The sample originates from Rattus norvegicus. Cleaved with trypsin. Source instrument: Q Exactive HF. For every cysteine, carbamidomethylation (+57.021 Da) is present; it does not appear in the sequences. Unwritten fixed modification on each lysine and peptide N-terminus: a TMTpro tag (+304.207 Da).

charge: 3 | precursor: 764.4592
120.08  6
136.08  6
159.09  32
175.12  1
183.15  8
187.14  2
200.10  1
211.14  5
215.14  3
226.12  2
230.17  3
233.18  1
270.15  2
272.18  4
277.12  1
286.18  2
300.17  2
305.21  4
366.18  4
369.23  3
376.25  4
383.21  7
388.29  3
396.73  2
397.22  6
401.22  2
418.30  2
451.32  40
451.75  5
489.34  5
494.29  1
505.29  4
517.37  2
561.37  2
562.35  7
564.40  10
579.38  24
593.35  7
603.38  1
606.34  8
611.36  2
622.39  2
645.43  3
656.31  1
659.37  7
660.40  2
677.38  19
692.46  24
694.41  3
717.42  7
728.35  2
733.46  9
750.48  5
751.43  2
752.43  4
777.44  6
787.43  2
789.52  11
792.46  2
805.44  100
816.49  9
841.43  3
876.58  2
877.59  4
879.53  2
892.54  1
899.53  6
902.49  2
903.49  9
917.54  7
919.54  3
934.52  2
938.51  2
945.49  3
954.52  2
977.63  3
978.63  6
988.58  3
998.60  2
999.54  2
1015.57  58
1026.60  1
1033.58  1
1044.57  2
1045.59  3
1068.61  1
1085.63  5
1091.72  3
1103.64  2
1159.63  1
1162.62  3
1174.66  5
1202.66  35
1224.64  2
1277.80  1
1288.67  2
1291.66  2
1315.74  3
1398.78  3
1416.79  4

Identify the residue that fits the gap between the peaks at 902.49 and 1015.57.
Gap 113.08: leucine or isoleucine (L/I), residue mass 113.08.

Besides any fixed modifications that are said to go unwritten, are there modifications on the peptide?
The answer is no.

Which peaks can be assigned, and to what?
y1	451.32
y2	579.38
y3	692.46
y5	876.58
y6	977.63
b1	376.25
b2	505.29
b3	606.34
b4	677.38
b5	805.44
b6	902.49
b7	1015.57
y2-H2O	561.37
y2-NH3	562.35
b4-H2O	659.37
b5-H2O	787.43
a5	777.44
int. PL-CO	183.15
int. IT-CO	187.14
int. AQ	200.10
int. PL	211.14
int. IT	215.14
int. QP	226.12
int. LW-CO	272.18
int. TLA	286.18
int. LW	300.17
int. WIT-H2O	383.21
int. PLW	397.22
int. WIT	401.22
int. PLWIT	611.36
immonium W	159.09
intact tag	305.21

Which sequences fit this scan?
AETAQPLWITLALQK (near certain)